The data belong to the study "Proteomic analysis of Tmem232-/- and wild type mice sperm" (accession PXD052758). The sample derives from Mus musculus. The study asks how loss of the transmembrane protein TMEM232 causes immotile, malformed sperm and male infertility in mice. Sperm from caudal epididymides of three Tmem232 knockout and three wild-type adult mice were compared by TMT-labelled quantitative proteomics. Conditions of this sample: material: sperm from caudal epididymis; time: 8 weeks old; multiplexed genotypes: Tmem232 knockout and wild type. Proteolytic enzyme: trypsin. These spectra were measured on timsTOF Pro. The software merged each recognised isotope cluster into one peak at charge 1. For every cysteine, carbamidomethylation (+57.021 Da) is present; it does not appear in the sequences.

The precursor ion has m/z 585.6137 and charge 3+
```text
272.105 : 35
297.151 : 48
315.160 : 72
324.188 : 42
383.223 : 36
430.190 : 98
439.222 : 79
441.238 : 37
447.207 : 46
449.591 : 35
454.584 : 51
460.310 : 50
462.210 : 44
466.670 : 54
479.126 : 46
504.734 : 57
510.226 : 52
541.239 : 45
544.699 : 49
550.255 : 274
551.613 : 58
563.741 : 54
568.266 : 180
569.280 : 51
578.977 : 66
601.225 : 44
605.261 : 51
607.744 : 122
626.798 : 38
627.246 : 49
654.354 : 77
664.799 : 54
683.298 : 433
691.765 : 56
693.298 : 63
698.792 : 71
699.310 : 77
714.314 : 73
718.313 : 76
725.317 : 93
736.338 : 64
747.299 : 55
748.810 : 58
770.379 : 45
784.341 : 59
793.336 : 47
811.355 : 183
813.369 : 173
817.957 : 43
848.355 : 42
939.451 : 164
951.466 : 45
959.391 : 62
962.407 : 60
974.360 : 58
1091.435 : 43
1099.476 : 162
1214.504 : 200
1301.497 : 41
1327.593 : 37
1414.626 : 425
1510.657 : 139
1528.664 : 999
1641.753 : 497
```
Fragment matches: {"1528.664": "y12", "1641.753": "y13", "683.298": "y5", "1414.626": "y11", "1214.504": "y9", "811.355": "y6", "568.266": "y4", "939.451": "y7", "1099.476": "y8", "1510.657": "y12-H2O", "430.190": "internal NSLD", "439.222": "y3", "699.310": "y11-NH3^2", "510.226": "y12^3", "793.336": "y6-H2O", "541.239": "y8-H2O^2", "324.188": "b3-NH3", "1327.593": "y10"}
Proposed sequence: LLNSLDCKQDEYTR
Confidence in the match: 0.99
Mods: only the fixed ones | Chemical formula: C73H119N21O27S | Calculated mass: 1753.8305 Da | Precursor mass error: -6.4 ppm | Cleavages seen: 11 of 13 | Source protein: Armadillo repeat-containing protein 12 (Armc12, Q80X86) | Precursor neutral mass: 1753.819 Da | Stretches of unproven order: Y12-R14